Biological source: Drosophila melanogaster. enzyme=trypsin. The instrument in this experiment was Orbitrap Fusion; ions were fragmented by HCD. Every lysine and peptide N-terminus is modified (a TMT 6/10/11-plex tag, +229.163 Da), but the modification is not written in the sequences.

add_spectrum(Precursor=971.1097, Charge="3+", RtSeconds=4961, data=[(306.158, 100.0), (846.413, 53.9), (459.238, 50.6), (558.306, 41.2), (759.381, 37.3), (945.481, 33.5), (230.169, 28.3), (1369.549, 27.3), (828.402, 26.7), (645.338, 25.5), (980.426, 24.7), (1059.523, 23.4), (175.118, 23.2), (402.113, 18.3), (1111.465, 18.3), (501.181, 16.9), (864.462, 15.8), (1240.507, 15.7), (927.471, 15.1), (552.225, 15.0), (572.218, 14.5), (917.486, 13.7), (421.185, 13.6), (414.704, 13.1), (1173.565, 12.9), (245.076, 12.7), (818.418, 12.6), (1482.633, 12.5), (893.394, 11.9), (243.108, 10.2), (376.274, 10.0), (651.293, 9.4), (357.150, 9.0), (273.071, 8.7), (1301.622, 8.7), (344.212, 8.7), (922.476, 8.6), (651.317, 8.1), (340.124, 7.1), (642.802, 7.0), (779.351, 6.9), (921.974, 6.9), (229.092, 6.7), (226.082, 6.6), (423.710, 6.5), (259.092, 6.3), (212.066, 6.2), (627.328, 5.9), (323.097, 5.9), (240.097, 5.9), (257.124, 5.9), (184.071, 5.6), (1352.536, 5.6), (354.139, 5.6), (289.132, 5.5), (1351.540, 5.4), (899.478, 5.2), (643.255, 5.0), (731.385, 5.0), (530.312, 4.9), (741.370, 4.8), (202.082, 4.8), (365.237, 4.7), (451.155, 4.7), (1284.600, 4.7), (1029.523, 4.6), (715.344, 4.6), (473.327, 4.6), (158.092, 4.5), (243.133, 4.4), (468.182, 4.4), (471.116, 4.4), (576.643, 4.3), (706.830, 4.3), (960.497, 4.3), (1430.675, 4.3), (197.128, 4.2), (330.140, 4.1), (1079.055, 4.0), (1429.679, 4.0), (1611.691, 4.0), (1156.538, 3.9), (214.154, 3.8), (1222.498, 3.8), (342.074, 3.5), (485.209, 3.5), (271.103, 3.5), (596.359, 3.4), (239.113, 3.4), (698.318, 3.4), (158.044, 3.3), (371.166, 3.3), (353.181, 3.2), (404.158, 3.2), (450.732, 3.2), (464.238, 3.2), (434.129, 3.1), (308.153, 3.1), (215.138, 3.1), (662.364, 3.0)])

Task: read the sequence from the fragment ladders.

Precursor m/z = 971.1097, charge = 3+, neutral mass = 2910.307 Da.

y ions in order from the C-terminus, measured from water plus a proton (19.018):
y1 175.118: +156.100 = R
y2 306.158: +131.040 = M
y3 421.185: +115.027 = D
y4 552.225: +131.040 = M
y5 651.293: +99.068 = V
y6 779.351: +128.058 = Q
y7 893.394: +114.043 = N
y8 980.426: +87.032 = S
y9 1111.465: +131.039 = M
y10 1240.507: +129.042 = E
y11 1369.549: +129.042 = E
y12 1482.633: +113.084 = L/I
The gap from the last y ion to the whole peptide (MH+) is 1428.68, which corresponds to a gap, not read here

b series, read from the N-terminus, beginning at a proton (1.007):
b1 344.212: +343.205 = N with the terminal +229.16
b2 459.238: +115.026 = D
b3 558.306: +99.068 = V
b4 645.338: +87.032 = S
b5 759.381: +114.043 = N
b6 846.413: +87.032 = S
b7 945.481: +99.068 = V
b8 1059.523: +114.042 = N
b9 1173.565: +114.042 = N
b10 1301.622: +128.057 = Q
b11 1429.679: +128.057 = Q

Matched peptide: NDVSNSVNNQQIEEMSNQVMDMR. Calculated mass: 2910.311 Da. The masses do not tell L from I, so that choice is not read from the ladders.

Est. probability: 99%
Interpreted peaks:
y1-NH3 158.092
y1 175.118
internal SN-H2O 184.071
internal SN 202.082
internal IE-CO 215.138
internal NN 229.092
intact tag 230.169
internal NQ 243.108
internal IE 243.133
internal QQ 257.124
internal EE 259.092
y2-NH3 289.132
y2 306.158
internal SNQ 330.140
b1 344.212
internal NNQ 357.150
internal NQQ 371.166
y3-NH3 404.158
y3 421.185
b2 459.238
internal NNQQ 485.209
a3 530.312
y4 552.225
b3 558.306
b4-H2O 627.328
b4 645.338
y5 651.293
a5 731.385
b5-H2O 741.370
b5 759.381
y6 779.351
a6 818.418
b6-H2O 828.402
b6 846.413
y7 893.394
a7 917.486
b7-H2O 927.471
b7 945.481
y8 980.426
b8 1059.523
y9 1111.465
b9-NH3 1156.538
b9 1173.565
y10-H2O 1222.498
y10 1240.507
b10-NH3 1284.600
b10 1301.622
y11-H2O 1351.540
y11-H2O iso1 1352.536
y11 1369.549
b11 1429.679
b11 iso1 1430.675
y12 1482.633